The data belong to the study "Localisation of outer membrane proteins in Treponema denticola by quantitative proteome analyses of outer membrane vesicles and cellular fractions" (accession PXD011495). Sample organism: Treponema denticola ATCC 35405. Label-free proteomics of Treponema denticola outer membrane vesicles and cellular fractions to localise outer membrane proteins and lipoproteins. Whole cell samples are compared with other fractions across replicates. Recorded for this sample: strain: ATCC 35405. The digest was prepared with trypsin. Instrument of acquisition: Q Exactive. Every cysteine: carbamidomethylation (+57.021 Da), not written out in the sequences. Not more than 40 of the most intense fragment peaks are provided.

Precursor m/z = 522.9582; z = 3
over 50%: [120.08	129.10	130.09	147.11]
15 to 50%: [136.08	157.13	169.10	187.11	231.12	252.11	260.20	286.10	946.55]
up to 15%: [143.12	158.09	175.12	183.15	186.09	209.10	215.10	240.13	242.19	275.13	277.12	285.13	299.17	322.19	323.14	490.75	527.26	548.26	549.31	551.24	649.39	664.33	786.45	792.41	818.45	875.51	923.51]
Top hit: VDSTLKHHFELIK [99%]
Mods: none; Share of listed intensity explained: 53%; Cleavages seen: 6 of 12; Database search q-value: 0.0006; Protein match: Urocanate hydratase (hutU, Q73JG9); Organism: Treponema denticola
Explained peaks: immonium F at 120.08, y1-18 at 129.10, y1-17 at 130.09, y1 at 147.11, a2 at 187.11, b2 at 215.10, y2-18 at 242.19, y2 at 260.20, HFEL internal at 527.26, HHFE internal at 551.24, y5 at 649.39, y6 at 786.45, y7 at 923.51